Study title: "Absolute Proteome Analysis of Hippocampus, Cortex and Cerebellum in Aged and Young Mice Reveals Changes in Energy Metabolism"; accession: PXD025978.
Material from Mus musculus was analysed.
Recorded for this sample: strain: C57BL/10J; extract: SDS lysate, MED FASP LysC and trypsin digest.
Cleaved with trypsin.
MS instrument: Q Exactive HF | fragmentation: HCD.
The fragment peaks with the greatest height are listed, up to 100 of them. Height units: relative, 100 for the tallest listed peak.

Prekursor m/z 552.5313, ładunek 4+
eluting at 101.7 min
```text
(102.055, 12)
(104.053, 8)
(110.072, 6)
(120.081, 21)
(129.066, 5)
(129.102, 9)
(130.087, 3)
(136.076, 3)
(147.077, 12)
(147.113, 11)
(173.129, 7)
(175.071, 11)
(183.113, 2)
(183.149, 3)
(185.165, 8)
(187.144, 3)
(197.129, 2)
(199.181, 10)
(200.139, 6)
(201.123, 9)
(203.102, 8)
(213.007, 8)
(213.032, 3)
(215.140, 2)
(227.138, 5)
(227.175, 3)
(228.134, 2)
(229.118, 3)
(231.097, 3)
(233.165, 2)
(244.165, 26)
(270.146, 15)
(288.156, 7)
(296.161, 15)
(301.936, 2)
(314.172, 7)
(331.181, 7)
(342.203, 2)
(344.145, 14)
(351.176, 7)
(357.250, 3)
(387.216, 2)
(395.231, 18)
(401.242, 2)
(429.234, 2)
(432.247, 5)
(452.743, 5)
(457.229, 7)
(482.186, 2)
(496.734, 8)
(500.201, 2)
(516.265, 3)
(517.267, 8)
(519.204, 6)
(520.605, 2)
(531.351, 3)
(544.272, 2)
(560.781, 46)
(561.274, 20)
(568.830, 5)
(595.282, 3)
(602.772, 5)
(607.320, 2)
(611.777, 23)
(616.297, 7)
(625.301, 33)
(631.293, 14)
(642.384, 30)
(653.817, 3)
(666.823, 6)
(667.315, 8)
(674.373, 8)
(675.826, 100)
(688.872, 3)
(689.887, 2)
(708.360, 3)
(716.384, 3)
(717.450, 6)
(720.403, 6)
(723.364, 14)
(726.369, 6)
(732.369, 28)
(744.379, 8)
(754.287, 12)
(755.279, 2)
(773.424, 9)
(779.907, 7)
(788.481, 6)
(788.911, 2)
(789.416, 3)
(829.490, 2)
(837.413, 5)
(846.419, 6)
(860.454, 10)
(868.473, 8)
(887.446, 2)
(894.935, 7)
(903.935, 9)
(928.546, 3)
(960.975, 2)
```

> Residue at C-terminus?
That is lysine (K).

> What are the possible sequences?
SSLLDDLLTESEDMAQRRK, probability 99%

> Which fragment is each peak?
147.113 (y1), 395.231 (y6 2+), 452.743 (y7 2+), 517.267 (y8 2+), 560.781 (y9 2+), 625.301 (y10 2+), 675.826 (y11 2+), 732.369 (y12 2+), 788.911 (y13 2+), 846.419 (y14 2+), 903.935 (y15 2+), 175.071 (b2), 288.156 (b3), 401.242 (b4), 516.265 (b5), 631.293 (b6), 744.379 (b7), 129.102 (y1-H2O), 130.087 (y1-NH3), 887.446 (y7-NH3), 616.297 (y10-H2O 2+), 666.823 (y11-H2O 2+), 667.315 (y11-NH3 2+), 723.364 (y12-H2O 2+), 779.907 (y13-H2O 2+), 837.413 (y14-H2O 2+), 894.935 (y15-H2O 2+), 270.146 (b3-H2O), 726.369 (b7-H2O), 147.077 (a2), 716.384 (a7), 173.129 (internal SL-CO), 183.113 (internal SL-H2O), 187.144 (internal LT-CO), 197.129 (internal LT-H2O), 199.181 (internal LL-CO), 201.123 (internal SL), 203.102 (internal TE-CO), 215.140 (internal LT), 227.175 (internal LL), 229.118 (internal LD), 231.097 (internal TE), 342.203 (internal LLD), 344.145 (internal LDD), 429.234 (internal SLLD), 457.229 (internal LLDD), 102.055 (imm(E)), 104.053 (imm(M)), 789.416 (y13 2+ 13C)

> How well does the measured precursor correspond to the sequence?
A theoretical m/z of 552.5298 puts the error at +2.8 ppm.

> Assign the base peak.
The peak at m/z 675.826 is the ion y11 2+, which here means the last 11 residues (TESEDMAQRRK), charge 2+.

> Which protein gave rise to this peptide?
Dynamin-1-like protein (Dnm1l, Q8K1M6), residues 693 to 711.